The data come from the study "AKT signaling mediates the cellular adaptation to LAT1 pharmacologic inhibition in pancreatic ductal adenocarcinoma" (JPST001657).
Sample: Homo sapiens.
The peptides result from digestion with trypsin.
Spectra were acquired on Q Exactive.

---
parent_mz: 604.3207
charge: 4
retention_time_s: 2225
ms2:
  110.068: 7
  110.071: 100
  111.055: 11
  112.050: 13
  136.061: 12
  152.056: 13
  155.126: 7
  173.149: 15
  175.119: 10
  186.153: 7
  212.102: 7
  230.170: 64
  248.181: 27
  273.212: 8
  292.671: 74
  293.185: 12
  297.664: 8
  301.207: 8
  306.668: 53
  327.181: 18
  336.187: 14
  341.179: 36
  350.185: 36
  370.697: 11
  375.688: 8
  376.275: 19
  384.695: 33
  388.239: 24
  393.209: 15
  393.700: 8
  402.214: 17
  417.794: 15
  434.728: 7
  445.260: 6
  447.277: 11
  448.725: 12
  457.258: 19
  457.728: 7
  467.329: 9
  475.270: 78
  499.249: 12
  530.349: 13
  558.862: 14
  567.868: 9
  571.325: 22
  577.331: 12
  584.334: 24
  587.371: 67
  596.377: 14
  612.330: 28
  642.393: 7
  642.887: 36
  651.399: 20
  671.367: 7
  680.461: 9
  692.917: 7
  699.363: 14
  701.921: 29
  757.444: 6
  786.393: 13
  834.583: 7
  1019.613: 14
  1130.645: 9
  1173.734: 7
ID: [TMT6plex]-ASSHSSQTQGGGS[Phospho]VTK[TMT6plex]K[TMT6plex]
Match probability: 85%
Close rivals: [TMT6plex]-ASSHSSQT[Phospho]QGGGSVTK[TMT6plex]K[TMT6plex] (15%)
PTMs: a TMT 6/10/11-plex tag on the N-terminus, phosphorylation on S13, a TMT 6/10/11-plex tag on K16 and a TMT 6/10/11-plex tag on K17
Formula: C89[13C]12H172N26[15N]3O36P
Intensity explained: 64%
Bonds covered: 10 of 16
Taxon: Homo sapiens
Neutral mass: 2413.254 Da
Residues whose order the peaks leave open: T8-S13, T15-K16
Peak annotations (top candidate):
y(1) +K[TMT6plex] 376.275
y(3) +TK[TMT6plex] 834.583
y(3)(2+) 417.794
y(4)(2+) +V 467.329
b(1) +[TMT6plex]-A 301.207
b(2) +S 388.239
b(3) +S 475.270
b(4) +H 612.330
b(4)(2+) 306.668
b(5) +S 699.363
b(5)(2+) 350.185
b(6) +S 786.393
b(6)(2+) 393.700
b(7)(2+) +Q 457.728
y(6)-H3PO4(2+) 530.349
y(7)-H3PO4(2+) 558.862
y(8)-H3PO4 1173.734
y(8)-H3PO4(2+) 587.371
y(9)-H3PO4(2+) 651.399
y(10)-H3PO4(2+) 701.921
b(3)-H2O 457.258
b(4)-H2O(2+) 297.664
b(5)-H2O(2+) 341.179
b(6)-H2O(2+) 384.695
b(7)-H2O(2+) 448.725
b(8)-H2O(2+) 499.249
a(1) 273.212
a(3) 447.277
a(4) 584.334
a(5) 671.367
H immonium 110.071
cleaved tag 230.170